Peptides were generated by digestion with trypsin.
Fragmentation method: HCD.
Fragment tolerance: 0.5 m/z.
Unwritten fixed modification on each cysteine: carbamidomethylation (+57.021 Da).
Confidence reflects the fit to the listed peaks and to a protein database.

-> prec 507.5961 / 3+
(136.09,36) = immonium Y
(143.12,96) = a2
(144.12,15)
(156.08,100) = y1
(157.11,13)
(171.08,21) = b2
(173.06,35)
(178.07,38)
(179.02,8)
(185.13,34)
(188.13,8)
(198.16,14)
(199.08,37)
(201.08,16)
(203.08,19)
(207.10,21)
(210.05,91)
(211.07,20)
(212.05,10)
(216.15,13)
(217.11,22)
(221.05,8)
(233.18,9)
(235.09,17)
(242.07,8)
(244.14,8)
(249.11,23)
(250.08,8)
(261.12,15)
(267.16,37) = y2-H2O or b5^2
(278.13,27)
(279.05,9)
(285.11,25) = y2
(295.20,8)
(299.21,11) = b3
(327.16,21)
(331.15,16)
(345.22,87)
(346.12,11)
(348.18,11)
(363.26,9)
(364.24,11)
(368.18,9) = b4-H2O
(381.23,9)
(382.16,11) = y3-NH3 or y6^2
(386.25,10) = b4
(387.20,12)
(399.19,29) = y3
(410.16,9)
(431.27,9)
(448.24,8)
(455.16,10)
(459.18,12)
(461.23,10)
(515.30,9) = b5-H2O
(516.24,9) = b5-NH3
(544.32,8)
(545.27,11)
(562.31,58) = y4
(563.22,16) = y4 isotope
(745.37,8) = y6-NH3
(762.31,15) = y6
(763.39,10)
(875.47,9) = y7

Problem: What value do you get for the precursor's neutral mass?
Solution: Taking the proton mass 1.00728 off the m/z and then multiplying by 3 gives 1519.766 Da.

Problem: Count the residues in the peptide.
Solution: The peptide is 13 residues long.

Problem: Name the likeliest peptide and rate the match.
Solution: GIQSFLLSIYNEH
Probability correct: 0.99
Alternatives: none in contention

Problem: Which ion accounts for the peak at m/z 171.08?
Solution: You are looking at b2 at m/z 171.08, which corresponds to the first 2 residues (GI), charge 1+.

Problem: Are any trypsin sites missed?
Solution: None present.